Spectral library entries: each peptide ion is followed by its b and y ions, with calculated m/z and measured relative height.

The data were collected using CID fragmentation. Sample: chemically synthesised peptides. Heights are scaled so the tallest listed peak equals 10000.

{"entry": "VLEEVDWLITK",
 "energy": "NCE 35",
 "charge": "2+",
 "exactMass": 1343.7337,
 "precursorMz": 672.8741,
 "mass": [213.160, 248.160, 330.708, 342.202, 361.245, 388.221, 437.755, 471.245, 474.329, 502.277, 566.798, 570.313, 623.340, 660.408, 685.340, 775.435, 871.420, 874.503, 984.504, 1003.546, 1097.588, 1132.589, 1198.635, 1245.672],
 "abundance": [2300, 1801, 100, 1300, 3101, 100, 400, 2400, 3401, 400, 2800, 3301, 2600, 3101, 900, 8301, 1899, 4399, 2500, 4199, 2800, 10000, 900, 300],
 "label": ["b2", "y2", "y5 2+", "b3", "y3", "y6 2+", "y7 2+", "b4", "y4", "y8 2+", "y9 2+", "b5", "y10 2+", "y5", "b6", "y6", "b7", "y7", "b8", "y8", "b9", "y9", "b10", "y10"]}

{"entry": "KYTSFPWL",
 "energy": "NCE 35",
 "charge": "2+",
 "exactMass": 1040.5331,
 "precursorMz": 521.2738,
 "mass": [292.166, 318.181, 362.687, 393.213, 415.234, 455.727, 480.245, 562.302, 627.314, 649.334, 724.366, 750.382, 910.446, 913.445],
 "abundance": [300, 900, 300, 900, 10000, 5400, 1000, 1000, 9800, 700, 1600, 400, 5601, 100],
 "label": ["b2", "y2", "b6 2+", "b3", "y3", "b7 2+", "b4", "y4", "b5", "y5", "b6", "y6", "b7", "y7"]}

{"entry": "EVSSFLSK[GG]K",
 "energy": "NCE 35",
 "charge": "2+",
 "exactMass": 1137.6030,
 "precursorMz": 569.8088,
 "mass": [229.118, 316.150, 368.721, 389.251, 403.182, 412.237, 455.753, 476.283, 496.756, 505.287, 550.251, 589.367, 663.335, 736.435, 750.367, 823.467, 910.499, 992.505],
 "abundance": [1300, 200, 400, 1801, 300, 600, 5400, 10000, 300, 1000, 700, 7598, 1100, 3501, 300, 2400, 7300, 800],
 "label": ["b2", "b3", "y5 2+", "y2", "b4", "y6 2+", "y7 2+", "y3", "b8 2+", "y8 2+", "b5", "y4", "b6", "y5", "b7", "y6", "y7", "b8"]}

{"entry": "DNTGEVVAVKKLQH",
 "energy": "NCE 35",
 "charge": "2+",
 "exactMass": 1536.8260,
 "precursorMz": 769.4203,
 "mass": [230.077, 284.135, 331.125, 388.146, 397.219, 412.261, 461.795, 507.267, 511.329, 517.189, 525.314, 571.314, 575.851, 604.362, 616.257, 627.856, 653.409, 654.885, 691.886, 711.907, 715.326, 752.478, 786.363, 823.515, 885.431, 922.583, 1013.526, 1021.652, 1141.621, 1150.694, 1207.716, 1254.705, 1382.764],
 "abundance": [167, 333, 333, 667, 1000, 500, 333, 333, 1666, 1333, 2167, 667, 667, 2666, 1166, 500, 6001, 4167, 3999, 10000, 1500, 6831, 833, 7334, 2500, 6831, 500, 2834, 2000, 667, 667, 1833, 6665],
 "label": ["b2", "y2", "b3", "b4", "y3", "y7 2+", "y8 2+", "b10 2+", "y9 2+", "b5", "y4", "b11 2+", "y10 2+", "y11 2+", "b6", "b12 2+", "y5", "y12 2+", "b13 2+", "y13 2+", "b7", "y6", "b8", "y7", "b9", "y8", "b10", "y9", "b11", "y10", "y11", "b12", "b13"]}

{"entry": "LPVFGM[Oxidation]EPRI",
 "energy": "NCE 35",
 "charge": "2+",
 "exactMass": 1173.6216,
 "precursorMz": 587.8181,
 "mass": [211.144, 310.213, 359.681, 385.256, 433.215, 457.281, 482.750, 514.302, 522.271, 531.276, 661.338, 718.355, 790.380, 865.424, 964.492, 1061.545],
 "abundance": [500, 600, 100, 2500, 300, 1899, 700, 500, 1500, 10000, 500, 2900, 1400, 4399, 1899, 200],
 "label": ["b2", "b3", "y6 2+", "y3", "y7 2+", "b4", "y8 2+", "b5", "b9 2+", "y9 2+", "b6", "y6", "b7", "y7", "y8", "y9"]}

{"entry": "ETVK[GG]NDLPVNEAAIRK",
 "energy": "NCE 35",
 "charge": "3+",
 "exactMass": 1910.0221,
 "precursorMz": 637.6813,
 "mass": [279.690, 303.214, 401.190, 416.298, 487.335, 499.293, 555.793, 558.372, 572.304, 612.815, 670.370, 687.415, 791.439, 801.458, 840.973, 882.966, 891.497, 900.526, 914.458, 997.579],
 "abundance": [200, 200, 600, 400, 800, 3799, 4500, 900, 300, 6499, 10000, 300, 1801, 1000, 1200, 500, 200, 200, 200, 400],
 "label": ["y5 2+", "y2", "b6 2+", "y3", "y4", "y9 2+", "b9 2+", "y5", "b4", "b10 2+", "y12 2+", "y6", "y13 2+", "y7", "y14 2+", "b15 2+", "y15 2+", "y8", "b7", "y9"]}

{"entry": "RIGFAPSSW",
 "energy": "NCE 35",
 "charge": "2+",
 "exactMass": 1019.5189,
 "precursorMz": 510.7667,
 "mass": [205.097, 270.192, 292.129, 327.214, 379.161, 408.722, 474.282, 476.214, 545.319, 547.251, 642.372, 694.320, 729.404, 751.341, 816.436],
 "abundance": [2800, 200, 2400, 300, 300, 400, 2500, 8599, 10000, 2400, 400, 100, 3201, 200, 6099],
 "label": ["y1", "b2", "y2", "b3", "y3", "b8 2+", "b4", "y4", "b5", "y5", "b6", "y6", "b7", "y7", "b8"]}

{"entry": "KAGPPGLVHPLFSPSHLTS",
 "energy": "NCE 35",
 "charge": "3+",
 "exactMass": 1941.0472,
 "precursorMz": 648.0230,
 "mass": [429.253, 457.241, 477.780, 534.322, 543.285, 544.273, 607.856, 611.814, 621.372, 651.372, 699.898, 720.440, 728.357, 743.414, 794.928, 811.944, 843.454, 857.499, 868.486, 871.965, 875.426, 907.483, 919.010, 988.510, 1067.636, 1085.563],
 "abundance": [2895, 263, 790, 6844, 5790, 790, 10000, 790, 790, 263, 263, 2632, 1316, 5263, 790, 7635, 1316, 8689, 2106, 3686, 2895, 7108, 790, 263, 790, 2106],
 "label": ["b9 2+", "y4", "b10 2+", "b11 2+", "y10 2+", "y5", "b12 2+", "y11 2+", "b7", "b13 2+", "b14 2+", "b8", "y7", "b15 2+", "y15 2+", "b16 2+", "y16 2+", "b9", "b17 2+", "y17 2+", "y8", "y18 2+", "b18 2+", "y9", "b11", "y10"]}

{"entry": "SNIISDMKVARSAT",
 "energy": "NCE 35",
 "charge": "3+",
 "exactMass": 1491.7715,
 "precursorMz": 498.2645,
 "mass": [202.082, 315.166, 366.722, 428.250, 432.242, 434.236, 445.226, 489.755, 505.273, 533.271, 589.814, 604.341, 630.309, 646.356, 687.364, 703.377, 863.477],
 "abundance": [2400, 1700, 200, 500, 3701, 200, 100, 600, 200, 10000, 8501, 600, 300, 7300, 2000, 300, 200],
 "label": ["b2", "b3", "y7 2+", "b4", "y8 2+", "y4", "b8 2+", "y9 2+", "y5", "y10 2+", "y11 2+", "y6", "b6", "y12 2+", "b13 2+", "y13 2+", "y8"]}

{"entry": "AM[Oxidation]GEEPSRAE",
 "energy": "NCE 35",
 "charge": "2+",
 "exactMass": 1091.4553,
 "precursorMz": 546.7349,
 "mass": [219.098, 276.101, 280.145, 344.667, 375.199, 405.144, 437.690, 462.231, 473.208, 511.216, 534.186, 559.283, 688.326, 718.271, 817.369, 874.390, 945.409],
 "abundance": [2100, 400, 100, 200, 500, 2300, 500, 500, 2400, 1400, 3501, 10000, 3701, 200, 600, 8101, 600],
 "label": ["y2", "b3", "y5 2+", "y6 2+", "y3", "b4", "b8 2+", "y4", "b9 2+", "y9 2+", "b5", "y5", "y6", "b7", "y7", "y8", "b9"]}

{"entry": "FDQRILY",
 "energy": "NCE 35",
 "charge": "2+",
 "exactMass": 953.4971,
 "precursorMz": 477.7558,
 "mass": [182.081, 263.103, 295.165, 330.677, 346.708, 387.219, 391.161, 408.249, 547.262, 564.350, 660.346, 692.409, 773.430, 807.436],
 "abundance": [4800, 1300, 1801, 500, 200, 3999, 200, 200, 700, 600, 3101, 2300, 10000, 400],
 "label": ["y1", "b2", "y2", "b5 2+", "y5 2+", "b6 2+", "b3", "y3", "b4", "y4", "b5", "y5", "b6", "y6"]}

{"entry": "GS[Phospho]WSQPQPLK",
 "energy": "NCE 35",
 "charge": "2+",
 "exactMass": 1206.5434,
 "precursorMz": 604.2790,
 "mass": [260.197, 357.250, 411.106, 485.308, 492.269, 498.138, 575.768, 582.361, 626.197, 710.420, 723.250, 797.452, 851.308, 948.361, 983.531, 1061.445],
 "abundance": [300, 3301, 200, 200, 800, 400, 800, 10000, 900, 1100, 100, 900, 1100, 200, 100, 600],
 "label": ["y2", "y3", "b3", "y4", "y8 2+", "b4", "y9 2+", "y5", "b5", "y6", "b6", "y7", "b7", "b8", "y8", "b9"]}